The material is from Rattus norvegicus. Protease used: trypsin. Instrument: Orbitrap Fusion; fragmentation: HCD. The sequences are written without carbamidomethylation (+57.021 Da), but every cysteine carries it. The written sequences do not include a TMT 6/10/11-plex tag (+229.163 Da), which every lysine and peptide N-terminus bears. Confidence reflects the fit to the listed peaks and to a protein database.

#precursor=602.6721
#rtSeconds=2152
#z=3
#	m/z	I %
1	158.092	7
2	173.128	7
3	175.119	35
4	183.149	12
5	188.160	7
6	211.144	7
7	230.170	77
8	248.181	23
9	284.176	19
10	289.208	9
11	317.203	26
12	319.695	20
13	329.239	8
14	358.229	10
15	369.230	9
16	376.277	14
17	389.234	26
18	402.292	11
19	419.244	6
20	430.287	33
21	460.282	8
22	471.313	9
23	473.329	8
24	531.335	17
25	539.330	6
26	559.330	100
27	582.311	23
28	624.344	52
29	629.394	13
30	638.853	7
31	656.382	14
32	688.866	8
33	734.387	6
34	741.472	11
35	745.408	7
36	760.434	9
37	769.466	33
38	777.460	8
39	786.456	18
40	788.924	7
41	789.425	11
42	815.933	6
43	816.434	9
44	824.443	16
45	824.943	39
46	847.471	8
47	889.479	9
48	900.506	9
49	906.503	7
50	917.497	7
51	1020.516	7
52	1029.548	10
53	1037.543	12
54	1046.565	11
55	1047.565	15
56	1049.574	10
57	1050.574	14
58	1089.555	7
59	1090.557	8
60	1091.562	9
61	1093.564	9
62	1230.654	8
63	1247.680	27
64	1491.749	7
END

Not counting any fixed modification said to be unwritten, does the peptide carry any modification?
The answer is no.

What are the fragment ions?
b3 = 559.33; whole tag = 230.17; y8^2 = 624.34; y1 = 175.12; b5 = 769.47; b2 = 430.29; y8 = 1247.68; b1 = 317.20; y4^2 = 389.23; a3 = 531.34; b4 = 656.38; y3-NH3 = 629.39; int PL-CO = 183.15; y6 = 1037.54; a2 = 402.29; a5 = 741.47; b7 = 1029.55; y4-NH3 = 760.43; y5-NH3 = 889.48; a1 = 289.21; b6 = 900.51; y9^2 = 688.87; y8-NH3 = 1230.65; y4 = 777.46; y6-NH3 = 1020.52; y1-NH3 = 158.09; y10^2 = 745.41; int PL = 211.14; y5 = 906.50

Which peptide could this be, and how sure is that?
  SLEPLMEMNKR: very strong